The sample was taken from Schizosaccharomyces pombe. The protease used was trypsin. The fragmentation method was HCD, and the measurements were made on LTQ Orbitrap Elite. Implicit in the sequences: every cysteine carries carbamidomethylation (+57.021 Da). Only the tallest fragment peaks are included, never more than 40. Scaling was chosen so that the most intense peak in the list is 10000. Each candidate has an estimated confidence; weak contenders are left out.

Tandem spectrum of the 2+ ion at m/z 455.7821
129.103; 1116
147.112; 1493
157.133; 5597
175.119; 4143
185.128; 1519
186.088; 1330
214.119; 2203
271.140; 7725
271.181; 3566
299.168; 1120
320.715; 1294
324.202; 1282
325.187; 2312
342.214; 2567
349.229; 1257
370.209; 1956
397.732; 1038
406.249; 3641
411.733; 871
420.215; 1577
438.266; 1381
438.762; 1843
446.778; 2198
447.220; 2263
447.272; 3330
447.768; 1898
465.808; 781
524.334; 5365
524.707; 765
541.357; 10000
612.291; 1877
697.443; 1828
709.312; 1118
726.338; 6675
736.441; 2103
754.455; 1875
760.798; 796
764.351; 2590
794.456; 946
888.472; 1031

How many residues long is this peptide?
It has 8 residues.

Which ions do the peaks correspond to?
175.119 y1 | 541.357 y4 | 271.181 y4^2+ | 320.715 y5^2+ | 697.443 y6 | 349.229 y6^2+ | 406.249 y7^2+ | 214.119 b2 | 271.140 b3 | 370.209 b4 | 736.441 b7 | 524.334 y4-NH3 | 794.456 y7-NH3 | 397.732 y7-NH3^2+ | 342.214 a4 | 446.778 parent-H2O^2+ | 447.272 parent-NH3^2+

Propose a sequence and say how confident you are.
VNGVPIRR, probability 98%

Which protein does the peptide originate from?
Large ribosomal subunit protein eL6 (rpl6, P79071), residues 88 to 95.

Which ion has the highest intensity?
For m/z 541.357, the assignment is y4: the last 4 residues (PIRR), charge 1+.

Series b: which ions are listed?
b2, b3, b4 and b7.

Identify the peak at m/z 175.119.
Assignment for m/z 175.119: y1, i.e. the last residue (R), charge 1+.